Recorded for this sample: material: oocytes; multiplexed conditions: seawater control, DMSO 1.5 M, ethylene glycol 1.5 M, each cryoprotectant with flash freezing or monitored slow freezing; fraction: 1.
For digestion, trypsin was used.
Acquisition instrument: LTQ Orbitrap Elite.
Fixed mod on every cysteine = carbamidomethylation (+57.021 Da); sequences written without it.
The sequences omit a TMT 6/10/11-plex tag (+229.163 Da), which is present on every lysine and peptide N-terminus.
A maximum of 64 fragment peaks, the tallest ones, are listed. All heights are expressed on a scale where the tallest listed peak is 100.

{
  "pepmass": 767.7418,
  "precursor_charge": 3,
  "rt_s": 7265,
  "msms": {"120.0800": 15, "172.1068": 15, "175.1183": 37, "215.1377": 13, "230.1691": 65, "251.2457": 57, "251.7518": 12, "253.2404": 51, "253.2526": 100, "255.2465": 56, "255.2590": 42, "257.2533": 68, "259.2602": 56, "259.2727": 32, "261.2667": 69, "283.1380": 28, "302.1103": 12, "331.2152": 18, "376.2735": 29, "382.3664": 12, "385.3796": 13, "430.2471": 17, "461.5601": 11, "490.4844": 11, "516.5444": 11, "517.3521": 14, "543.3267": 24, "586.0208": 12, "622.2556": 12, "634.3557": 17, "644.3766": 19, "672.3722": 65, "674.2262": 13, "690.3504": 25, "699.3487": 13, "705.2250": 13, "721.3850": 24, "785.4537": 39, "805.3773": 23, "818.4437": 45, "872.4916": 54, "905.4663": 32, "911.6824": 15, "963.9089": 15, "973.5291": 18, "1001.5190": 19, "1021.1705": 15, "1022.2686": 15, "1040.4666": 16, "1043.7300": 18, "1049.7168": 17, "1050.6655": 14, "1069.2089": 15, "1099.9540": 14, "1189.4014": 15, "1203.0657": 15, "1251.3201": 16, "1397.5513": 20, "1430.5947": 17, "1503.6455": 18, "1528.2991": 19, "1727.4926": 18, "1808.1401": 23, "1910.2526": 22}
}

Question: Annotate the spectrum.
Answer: intact tag = 230.1691, int(PGQ) = 283.1380, a1 = 331.2152, y1 = 376.2735, b2 = 430.2471, b3 = 543.3267, y3 = 634.3557, a4 = 644.3766, b4 = 672.3722, y4 = 721.3850, b5 = 785.4537, y5 = 818.4437, b6 = 872.4916, y6 = 905.4663, a7 = 973.5291, b7 = 1001.5190

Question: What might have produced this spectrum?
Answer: EALELSEPGQLSPSEEK (prob. 0.99)